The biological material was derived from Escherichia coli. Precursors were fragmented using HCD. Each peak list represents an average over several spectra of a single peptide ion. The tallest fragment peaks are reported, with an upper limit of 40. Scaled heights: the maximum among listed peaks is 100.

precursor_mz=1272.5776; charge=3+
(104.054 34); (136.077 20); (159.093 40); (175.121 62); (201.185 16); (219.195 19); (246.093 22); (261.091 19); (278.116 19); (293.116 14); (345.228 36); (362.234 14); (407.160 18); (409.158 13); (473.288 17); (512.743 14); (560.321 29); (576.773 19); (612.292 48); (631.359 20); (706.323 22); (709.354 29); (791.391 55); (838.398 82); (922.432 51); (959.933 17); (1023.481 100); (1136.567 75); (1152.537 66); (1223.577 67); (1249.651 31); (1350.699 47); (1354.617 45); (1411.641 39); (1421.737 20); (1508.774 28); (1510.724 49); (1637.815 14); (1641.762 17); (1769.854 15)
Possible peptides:
1. [iTRAQ8plex]-GSMEEWQAMGVMNYEMESATLLTMC[Carbamidomethyl]ASQGLR | 99%
Modified residues: an iTRAQ 8-plex tag on the N-terminus and carbamidomethylation on C25
Molecular formula: C152[13C]7H255N42[15N]O53S6
Source protein: Uridine phosphorylase (udp, P12758)
Protein positions: 182-212
Protein's organism: Escherichia coli
Identified fragments: 1023.481 y9+; 838.398 b5+; 1136.567 y10+; 1223.577 b8+; 1152.537 b7+; 175.121 y1+; 791.391 y7+; 922.432 y8+; 1510.724 b11+; 1350.699 y12+; 1354.617 b9+; 159.093 imm W; 1411.641 b10+; 345.228 y3+; 104.054 imm M; 1249.651 y11+; 709.354 b4+; 560.321 y5+; 1508.774 y14+; 246.093 internal-MN; 631.359 y6+; 136.077 imm Y; 1421.737 y13+; 261.091 internal-ME; 278.116 internal-NY; 407.160 internal-NYE; 1641.762 b12+; 473.288 y4+; 1637.815 y15+; 362.234 b1+; 293.116 internal-YE; 409.158 internal-MNY